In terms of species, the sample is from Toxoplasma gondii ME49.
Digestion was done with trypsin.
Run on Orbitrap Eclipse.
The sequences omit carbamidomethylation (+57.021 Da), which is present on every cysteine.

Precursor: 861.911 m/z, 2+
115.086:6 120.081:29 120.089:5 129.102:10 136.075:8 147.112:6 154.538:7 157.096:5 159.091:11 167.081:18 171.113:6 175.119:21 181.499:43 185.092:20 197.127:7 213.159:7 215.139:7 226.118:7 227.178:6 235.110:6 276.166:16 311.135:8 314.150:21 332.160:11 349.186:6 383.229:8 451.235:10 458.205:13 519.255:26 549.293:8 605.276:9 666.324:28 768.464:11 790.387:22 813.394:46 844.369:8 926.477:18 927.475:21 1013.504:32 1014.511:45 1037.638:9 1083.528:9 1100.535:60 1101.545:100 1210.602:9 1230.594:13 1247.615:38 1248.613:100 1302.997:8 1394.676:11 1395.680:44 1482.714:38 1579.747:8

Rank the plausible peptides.
GSPSFFSSLFFGGETR
Confidence in the match: very strong
Runners-up: none

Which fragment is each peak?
[(120.081, "imm(F)"), (175.119, "y1"), (276.166, "y2"), (311.135, "b4-H2O"), (314.150, "int. PSF-H2O"), (332.160, "int. PSF"), (458.205, "b5-H2O"), (519.255, "y5"), (605.276, "b6-H2O"), (666.324, "y6"), (813.394, "y7"), (926.477, "y8"), (927.475, "y8 13C"), (1013.504, "y9"), (1083.528, "y10-NH3"), (1100.535, "y10"), (1230.594, "y11-NH3"), (1247.615, "y11"), (1394.676, "y12")]